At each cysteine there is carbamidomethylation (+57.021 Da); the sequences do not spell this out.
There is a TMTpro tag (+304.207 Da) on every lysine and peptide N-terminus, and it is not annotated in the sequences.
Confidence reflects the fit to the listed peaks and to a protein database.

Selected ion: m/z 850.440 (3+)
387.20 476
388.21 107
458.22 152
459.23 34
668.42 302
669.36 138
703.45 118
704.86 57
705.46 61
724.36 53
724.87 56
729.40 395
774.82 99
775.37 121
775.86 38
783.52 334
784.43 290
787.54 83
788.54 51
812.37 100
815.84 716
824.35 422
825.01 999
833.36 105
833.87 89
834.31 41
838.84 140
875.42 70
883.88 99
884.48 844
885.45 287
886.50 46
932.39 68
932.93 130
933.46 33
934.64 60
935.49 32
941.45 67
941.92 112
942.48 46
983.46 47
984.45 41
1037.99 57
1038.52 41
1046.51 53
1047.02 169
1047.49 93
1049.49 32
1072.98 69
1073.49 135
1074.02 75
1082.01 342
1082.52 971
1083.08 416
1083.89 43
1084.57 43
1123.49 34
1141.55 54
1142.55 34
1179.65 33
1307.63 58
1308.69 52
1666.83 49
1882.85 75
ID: LAQGLFDEETGTVTDPLAPDR 0.99
Modifications: only the fixed ones | Molecular formula: C105[13C]7H178N26[15N]2O39 | Calculated monoisotopic mass: 2548.2982 Da | Bond coverage: 12 of 20 | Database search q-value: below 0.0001 | Protein: DUF2344 domain-containing protein (KY5_2716c, A0A291Q8I3) | Taxon: Streptomyces formicae | Observed mass: 2548.298 Da | Residues the ladder does not order: L1-L5, P16-L17, P19-R21
Fragment ions:
* 387.20 = y3
* 388.21 = y3 13C
* 458.22 = y4
* 459.23 = y4 13C
* 668.42 = y6
* 669.36 = y6 13C
* 704.86 = b10²⁺
* 724.36 = b11-H2O²⁺
* 774.82 = b12-H2O²⁺
* 783.52 = y7
* 787.54 = b5
* 788.54 = b5 13C
* 824.35 = b13-H2O²⁺
* 833.36 = b13²⁺
* 883.88 = b14²⁺
* 884.48 = y8
* 885.45 = y8 13C
* 932.93 = b15-H2O²⁺ or b15-NH3²⁺
* 934.64 = b6
* 935.49 = b6 13C
* 941.92 = b15²⁺
* 983.46 = y9
* 1047.02 = b17²⁺
* 1049.49 = b7
* 1072.98 = b18-H2O²⁺
* 1082.52 = b18²⁺
* 1084.57 = y10
* 1141.55 = y11
* 1142.55 = y11 13C
* 1307.63 = b9
* 1308.69 = b9 13C

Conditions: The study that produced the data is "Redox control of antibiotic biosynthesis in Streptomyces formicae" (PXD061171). Taxon: Streptomyces formicae. Recorded for this sample: material: whole-cell biomass; medium: SFM agar; time: 5 days growth. Peptides were produced with trypsin as the protease. Fragmentation: CID; instrument: Orbitrap Eclipse. Fragment tolerance: 0.5 m/z.